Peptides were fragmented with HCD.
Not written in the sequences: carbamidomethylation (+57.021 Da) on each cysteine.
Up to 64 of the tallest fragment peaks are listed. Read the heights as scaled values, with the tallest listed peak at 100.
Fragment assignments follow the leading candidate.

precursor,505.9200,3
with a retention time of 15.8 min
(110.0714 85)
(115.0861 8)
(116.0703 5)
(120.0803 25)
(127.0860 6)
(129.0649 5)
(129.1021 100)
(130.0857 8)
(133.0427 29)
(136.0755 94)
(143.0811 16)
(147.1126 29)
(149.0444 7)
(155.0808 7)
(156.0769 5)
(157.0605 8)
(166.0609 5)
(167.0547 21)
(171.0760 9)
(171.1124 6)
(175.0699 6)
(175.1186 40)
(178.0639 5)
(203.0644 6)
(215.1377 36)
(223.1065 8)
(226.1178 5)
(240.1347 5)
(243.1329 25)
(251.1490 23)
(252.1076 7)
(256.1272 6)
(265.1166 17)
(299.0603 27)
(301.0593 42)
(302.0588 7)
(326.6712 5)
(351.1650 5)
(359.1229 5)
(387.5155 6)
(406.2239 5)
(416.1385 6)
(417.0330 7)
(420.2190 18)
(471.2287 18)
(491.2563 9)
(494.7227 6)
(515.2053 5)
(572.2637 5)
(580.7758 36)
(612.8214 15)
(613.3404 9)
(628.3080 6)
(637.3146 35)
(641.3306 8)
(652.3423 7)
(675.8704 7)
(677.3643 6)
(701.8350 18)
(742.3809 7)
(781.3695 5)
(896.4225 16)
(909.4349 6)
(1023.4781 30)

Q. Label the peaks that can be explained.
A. y1-H2O 129.1021 | immonium Y 136.0755 | immonium H 110.0714 | y9++ 580.7758 | a2 215.1377 | y10++ 637.3146 | y8 1023.4781 | y1 147.1126 | b2 243.1329 | int. LH 251.1490 | y11++ 701.8350 | y1-NH3 130.0857 | y5 652.3423 | int. HN 252.1076 | y9+++ 387.5155 | y10-H2O++ 628.3080 | y7 909.4349 | y5++ 326.6712 | y6 781.3695 | y9-NH3++ 572.2637

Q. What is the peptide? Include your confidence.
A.
#1 IELHNQEYREGK (prob. 90%)